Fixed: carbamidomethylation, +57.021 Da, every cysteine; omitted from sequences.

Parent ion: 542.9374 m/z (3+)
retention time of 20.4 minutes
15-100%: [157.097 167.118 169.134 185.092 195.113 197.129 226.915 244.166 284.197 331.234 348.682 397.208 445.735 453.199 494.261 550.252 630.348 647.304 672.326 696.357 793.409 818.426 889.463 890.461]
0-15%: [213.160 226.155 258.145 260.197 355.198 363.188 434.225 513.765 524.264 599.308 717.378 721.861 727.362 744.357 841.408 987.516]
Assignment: SPVTSEHATSPVASEK - high, 99%
Mods: none
Chemical formula: C68H111N19O27
Precursor mass error: +0.4 ppm
Explained intensity: 22%
From protein: Neurofilament protein (NF220, Q25388)
Measured neutral mass: 1625.790 Da
Peak identities: 157.097 -> a_2; 185.092 -> b_2; 258.145 -> y_2-H2O; 355.198 -> SPVA internal; 363.188 -> y_3; 434.225 -> y_4; 513.765 -> y_10++; 630.348 -> y_6; 672.326 -> y_13++; 717.378 -> y_7; 721.861 -> y_14++; 818.426 -> y_8; 889.463 -> y_9

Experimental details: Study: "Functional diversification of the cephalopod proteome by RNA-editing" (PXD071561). The sample under study is from Doryteuthis pealeii. Protease: trypsin. Measured on Orbitrap Exploris 480 (HCD).